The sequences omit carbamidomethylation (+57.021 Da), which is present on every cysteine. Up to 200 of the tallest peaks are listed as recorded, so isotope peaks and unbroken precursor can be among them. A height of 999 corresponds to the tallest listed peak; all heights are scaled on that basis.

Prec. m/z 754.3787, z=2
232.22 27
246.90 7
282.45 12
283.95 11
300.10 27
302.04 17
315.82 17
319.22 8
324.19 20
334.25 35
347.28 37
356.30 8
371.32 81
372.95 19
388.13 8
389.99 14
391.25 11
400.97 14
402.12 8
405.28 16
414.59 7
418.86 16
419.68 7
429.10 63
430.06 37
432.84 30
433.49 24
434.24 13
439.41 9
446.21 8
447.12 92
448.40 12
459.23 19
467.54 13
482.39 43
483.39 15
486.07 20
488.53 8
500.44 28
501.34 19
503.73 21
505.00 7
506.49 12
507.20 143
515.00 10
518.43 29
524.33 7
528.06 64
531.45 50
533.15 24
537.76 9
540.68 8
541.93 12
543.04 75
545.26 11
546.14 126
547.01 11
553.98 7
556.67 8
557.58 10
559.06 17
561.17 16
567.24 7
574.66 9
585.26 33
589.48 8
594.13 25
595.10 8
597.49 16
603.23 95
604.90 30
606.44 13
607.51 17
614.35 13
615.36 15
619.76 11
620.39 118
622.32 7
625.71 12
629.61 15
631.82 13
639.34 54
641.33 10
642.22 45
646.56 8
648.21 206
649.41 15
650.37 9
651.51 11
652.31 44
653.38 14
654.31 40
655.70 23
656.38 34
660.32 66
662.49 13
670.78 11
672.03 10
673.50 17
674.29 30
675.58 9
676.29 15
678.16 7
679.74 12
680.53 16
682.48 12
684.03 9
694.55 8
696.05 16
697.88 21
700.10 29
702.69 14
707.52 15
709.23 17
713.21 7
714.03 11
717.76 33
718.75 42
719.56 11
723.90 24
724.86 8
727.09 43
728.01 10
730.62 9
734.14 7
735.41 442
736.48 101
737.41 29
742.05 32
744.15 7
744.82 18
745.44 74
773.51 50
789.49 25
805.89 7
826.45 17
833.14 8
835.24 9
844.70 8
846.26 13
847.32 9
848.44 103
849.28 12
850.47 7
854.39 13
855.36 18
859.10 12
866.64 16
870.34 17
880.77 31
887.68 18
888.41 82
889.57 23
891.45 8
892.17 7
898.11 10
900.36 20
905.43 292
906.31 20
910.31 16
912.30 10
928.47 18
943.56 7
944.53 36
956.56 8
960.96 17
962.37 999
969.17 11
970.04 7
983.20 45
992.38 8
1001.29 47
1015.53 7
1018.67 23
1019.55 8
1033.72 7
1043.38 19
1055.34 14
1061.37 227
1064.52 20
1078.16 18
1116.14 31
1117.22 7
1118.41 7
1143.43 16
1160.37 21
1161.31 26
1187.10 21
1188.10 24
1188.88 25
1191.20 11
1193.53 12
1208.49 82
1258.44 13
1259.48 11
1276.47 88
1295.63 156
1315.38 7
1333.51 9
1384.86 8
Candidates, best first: {"IVSFVGGLDLCDGR": "very strong"}
Modifications: only the fixed ones | Elemental formula: C65H106N18O21S | Monoisotopic mass: 1506.7501 Da | Share of listed intensity explained: 57% | Precursor neutral mass: 1506.743 Da | Residues the ladder does not order: G13-R14
Fragment matches:
ion	m/z
y2	232.22
b3	300.10
y3	347.28
b4-H2O	429.10
b4	447.12
y4	507.20
a5	518.43
b5	546.14
b5 isotope	547.01
b6-H2O	585.26
b6	603.23
y11^2	604.90
y5	620.39
b7-H2O	642.22
y12^2	648.21
b7	660.32
y13^2	697.88
y6	735.41
y6 isotope	736.48
b8	773.51
y7	848.44
y7 isotope	849.28
b9	888.41
b9 isotope	889.57
y8	905.43
y8 isotope	906.31
y9	962.37
y10	1061.37
y11	1208.49
b12	1276.47
y12	1295.63

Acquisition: The sample originates from Oryza sativa. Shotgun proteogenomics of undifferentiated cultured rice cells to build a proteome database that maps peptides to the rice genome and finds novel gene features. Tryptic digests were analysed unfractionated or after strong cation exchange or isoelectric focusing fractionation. Experimental condition: material: undifferentiated cultured cells; extract: tryptic digest; fraction: IEF fraction 1. The peptides result from digestion with trypsin. Spectra were acquired on LTQ Orbitrap. Fragment masses are of low resolution, good to about 0.5 m/z.